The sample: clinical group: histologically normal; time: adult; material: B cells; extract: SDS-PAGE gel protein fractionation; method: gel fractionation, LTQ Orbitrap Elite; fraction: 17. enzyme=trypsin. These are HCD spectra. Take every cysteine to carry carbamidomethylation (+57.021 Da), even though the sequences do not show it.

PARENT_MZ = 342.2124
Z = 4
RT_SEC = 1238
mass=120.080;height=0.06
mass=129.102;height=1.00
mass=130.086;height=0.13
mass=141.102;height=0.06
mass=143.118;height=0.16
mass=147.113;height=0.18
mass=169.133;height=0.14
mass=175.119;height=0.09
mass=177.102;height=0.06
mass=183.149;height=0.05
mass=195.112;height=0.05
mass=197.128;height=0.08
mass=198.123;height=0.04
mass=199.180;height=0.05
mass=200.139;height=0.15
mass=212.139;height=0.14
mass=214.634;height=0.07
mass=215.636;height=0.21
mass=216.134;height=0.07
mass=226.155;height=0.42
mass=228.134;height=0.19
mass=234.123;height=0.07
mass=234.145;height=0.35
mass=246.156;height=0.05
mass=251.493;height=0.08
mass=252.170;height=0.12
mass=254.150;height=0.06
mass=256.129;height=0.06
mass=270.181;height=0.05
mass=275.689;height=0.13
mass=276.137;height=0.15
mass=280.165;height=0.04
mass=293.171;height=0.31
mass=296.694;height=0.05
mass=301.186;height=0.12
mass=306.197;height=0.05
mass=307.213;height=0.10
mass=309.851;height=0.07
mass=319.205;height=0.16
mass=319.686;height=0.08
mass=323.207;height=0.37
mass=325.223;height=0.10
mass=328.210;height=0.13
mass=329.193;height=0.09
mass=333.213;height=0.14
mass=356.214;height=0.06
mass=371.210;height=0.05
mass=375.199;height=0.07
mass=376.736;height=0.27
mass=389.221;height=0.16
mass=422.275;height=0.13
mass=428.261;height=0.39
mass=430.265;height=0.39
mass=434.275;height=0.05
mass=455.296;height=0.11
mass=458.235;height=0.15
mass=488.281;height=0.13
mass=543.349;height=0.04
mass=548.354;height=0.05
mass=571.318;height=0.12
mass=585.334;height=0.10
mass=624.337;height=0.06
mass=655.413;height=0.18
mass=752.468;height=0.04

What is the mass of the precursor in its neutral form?
1364.820 Da, where the mass equals 4 times (m/z − 1.00728).

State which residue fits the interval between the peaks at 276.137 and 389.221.
The interval measures 113.084 and matches leucine or isoleucine (L/I), residue mass 113.084.

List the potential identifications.
M[Oxidation]KLPKPPKPVSK
Chance of being right: 0.99
Lower-ranked matches: none close

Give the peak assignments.
129.102 → y1-H2O
430.265 → y4
323.207 → int(PKP)
234.145 → y2
376.736 → y7^2
215.636 → y4^2
655.413 → y6
147.113 → y1
319.205 → y6-H2O^2
389.221 → b3
276.137 → b2
333.213 → y3
212.139 → b2-CH4SO
328.210 → y6^2
422.275 → b4-CH4SO
130.086 → y1-NH3
325.223 → b3-CH4SO
251.493 → y7^3
216.134 → y2-H2O
356.214 → b6^2
548.354 → int(PKPPK)
371.210 → b3-H2O
195.112 → b3^2
752.468 → y7